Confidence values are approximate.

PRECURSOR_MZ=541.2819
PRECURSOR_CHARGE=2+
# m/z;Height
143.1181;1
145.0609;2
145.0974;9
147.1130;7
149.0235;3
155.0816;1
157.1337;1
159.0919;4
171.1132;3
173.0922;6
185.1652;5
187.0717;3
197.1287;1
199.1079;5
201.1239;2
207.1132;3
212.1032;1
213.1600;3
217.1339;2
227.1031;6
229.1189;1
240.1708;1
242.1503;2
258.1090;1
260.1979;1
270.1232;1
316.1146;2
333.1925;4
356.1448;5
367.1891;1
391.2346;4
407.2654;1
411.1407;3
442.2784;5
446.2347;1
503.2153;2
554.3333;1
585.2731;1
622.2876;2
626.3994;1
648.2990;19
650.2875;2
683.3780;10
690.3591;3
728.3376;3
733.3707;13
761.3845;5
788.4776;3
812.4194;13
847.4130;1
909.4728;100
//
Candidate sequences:
* ATPEEFFLK (prob. 99%)
Modified residues: none; Formula: C52H76N10O15; Precursor error: +0.1 ppm; Intensity explained: 62%; Bond coverage: 7 of 8; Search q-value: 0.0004; From protein: Bifunctional polynucleotide phosphatase/kinase (Pnkp, Q9JLV6); Residues: 321-329; Precursor neutral mass: 1080.549 Da; Order taken from the database: A1-T2
Fragment matches: 147.1130 -> y1, 260.1979 -> y2, 407.2654 -> y3, 554.3333 -> y4, 683.3780 -> y5, 812.4194 -> y6, 909.4728 -> y7, 173.0922 -> b2, 446.2347 -> y7-H2O++, 155.0816 -> b2-H2O, 145.0974 -> a2, 242.1503 -> a3, 171.1132 -> internal-TP-CO, 199.1079 -> internal-TP, 227.1031 -> internal-PE, 356.1448 -> internal-PEE, 503.2153 -> internal-PEEF, 650.2875 -> internal-PEEFF

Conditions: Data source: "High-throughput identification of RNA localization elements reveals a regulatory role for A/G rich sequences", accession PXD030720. Species sampled: Mus musculus. Sample conditions: material: RNA pull-down eluate from differentiated neuronal cell lysate; extract: desthiobiotinylated RNA affinity purification. Digestion was done with trypsin. Data acquired on Q Exactive HF. Multiply charged fragments may be listed at their singly charged m/z, since the data were charge-deconvoluted.